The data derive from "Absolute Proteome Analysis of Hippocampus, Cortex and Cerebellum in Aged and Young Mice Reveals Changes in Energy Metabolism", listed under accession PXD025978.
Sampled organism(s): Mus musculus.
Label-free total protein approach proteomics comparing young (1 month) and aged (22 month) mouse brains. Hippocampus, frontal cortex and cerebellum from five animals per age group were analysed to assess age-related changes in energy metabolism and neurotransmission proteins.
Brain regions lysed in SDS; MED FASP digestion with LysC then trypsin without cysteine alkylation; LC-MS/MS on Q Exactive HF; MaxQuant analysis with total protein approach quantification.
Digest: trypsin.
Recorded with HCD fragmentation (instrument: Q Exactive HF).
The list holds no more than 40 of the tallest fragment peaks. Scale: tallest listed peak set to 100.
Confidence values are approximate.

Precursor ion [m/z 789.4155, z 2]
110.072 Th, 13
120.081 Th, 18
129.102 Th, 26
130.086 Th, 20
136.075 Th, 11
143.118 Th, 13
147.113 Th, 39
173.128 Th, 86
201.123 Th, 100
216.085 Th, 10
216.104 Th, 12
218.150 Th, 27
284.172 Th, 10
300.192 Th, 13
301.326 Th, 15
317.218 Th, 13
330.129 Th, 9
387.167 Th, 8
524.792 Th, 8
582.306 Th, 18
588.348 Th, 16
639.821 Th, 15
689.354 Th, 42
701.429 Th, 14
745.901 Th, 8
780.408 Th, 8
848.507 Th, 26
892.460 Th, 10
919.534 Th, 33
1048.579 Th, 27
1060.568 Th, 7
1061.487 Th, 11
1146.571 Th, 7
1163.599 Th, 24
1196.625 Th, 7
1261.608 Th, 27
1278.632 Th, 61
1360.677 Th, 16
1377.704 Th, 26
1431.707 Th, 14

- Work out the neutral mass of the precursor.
  In daltons, 1576.816, from (m/z − 1.00728) × 2.

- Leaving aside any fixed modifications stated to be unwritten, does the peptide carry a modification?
  None to report.

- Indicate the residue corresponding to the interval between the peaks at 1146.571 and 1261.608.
  A residue mass of 115.027, that of aspartate (D), matches the observed gap of 115.037.

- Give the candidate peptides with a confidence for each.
  SLVDDEAFIRDVAK, very strong

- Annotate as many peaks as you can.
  {"147.113": "y1", "218.150": "y2", "317.218": "y3", "588.348": "y5", "701.429": "y6", "848.507": "y7", "919.534": "y8", "1048.579": "y9", "524.792": "y9++", "1163.599": "y10", "582.306": "y10++", "1278.632": "y11", "639.821": "y11++", "1377.704": "y12", "689.354": "y12++", "745.901": "y13++", "201.123": "b2", "300.192": "b3", "1146.571": "b10", "1261.608": "b11", "1360.677": "b12", "1431.707": "b13", "129.102": "y1-H2O", "130.086": "y1-NH3", "173.128": "a2", "780.408": "prec-H2O++", "330.129": "internal-VDD", "120.081": "imm F"}

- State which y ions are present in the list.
  y1, y2, y3, y5, y6, y7, y8, y9, y10, y11, y12 and y13.

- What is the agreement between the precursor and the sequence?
  Since the calculated m/z is 789.4121, the error works out to +4.3 ppm.

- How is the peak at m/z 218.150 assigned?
  The annotation at m/z 218.150 is y2, which stands for the last 2 residues (AK), charge 1+.

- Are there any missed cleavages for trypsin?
  1: after R10.